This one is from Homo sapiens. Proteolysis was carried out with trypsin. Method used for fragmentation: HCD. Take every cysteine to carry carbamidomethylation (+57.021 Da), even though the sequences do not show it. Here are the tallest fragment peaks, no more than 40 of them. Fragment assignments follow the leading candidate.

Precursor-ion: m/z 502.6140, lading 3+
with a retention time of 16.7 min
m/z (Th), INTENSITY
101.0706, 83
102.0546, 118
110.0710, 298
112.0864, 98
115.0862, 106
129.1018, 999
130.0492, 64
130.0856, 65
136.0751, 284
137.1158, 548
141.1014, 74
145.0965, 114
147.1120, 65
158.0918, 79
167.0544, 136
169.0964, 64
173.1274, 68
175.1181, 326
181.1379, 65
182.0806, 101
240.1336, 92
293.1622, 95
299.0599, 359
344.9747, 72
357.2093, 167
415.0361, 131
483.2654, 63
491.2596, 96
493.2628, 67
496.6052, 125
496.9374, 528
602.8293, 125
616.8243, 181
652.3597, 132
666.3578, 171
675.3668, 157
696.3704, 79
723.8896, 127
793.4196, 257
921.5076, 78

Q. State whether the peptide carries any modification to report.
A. No, none to report.

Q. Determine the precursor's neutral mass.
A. Multiplying (m/z − 1.00728) by 3 gives a neutral mass of 1504.820 Da.

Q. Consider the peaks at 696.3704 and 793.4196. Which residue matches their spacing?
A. gap=97.0492; residue=proline (P); residue mass=97.0528

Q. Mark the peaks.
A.
m/z 175.1181: y1 +R
m/z 696.3704: y6
m/z 793.4196: y7 +P
m/z 921.5076: y8 +K
m/z 675.3668: y12^2+
m/z 293.1622: b5^2+
m/z 357.2093: b6^2+ +K
m/z 616.8243: b11^2+
m/z 666.3578: b12^2+ +V
m/z 158.0918: y1-NH3
m/z 483.2654: b9-NH3^2+
m/z 496.6052: precursor-H2O^3+
m/z 496.9374: precursor-NH3^3+
m/z 101.0706: Q immonium
m/z 112.0864: R-NH3 immonium
m/z 136.0751: Y immonium

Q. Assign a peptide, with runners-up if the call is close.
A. RSGQRKPATSYVR (confident, 99%)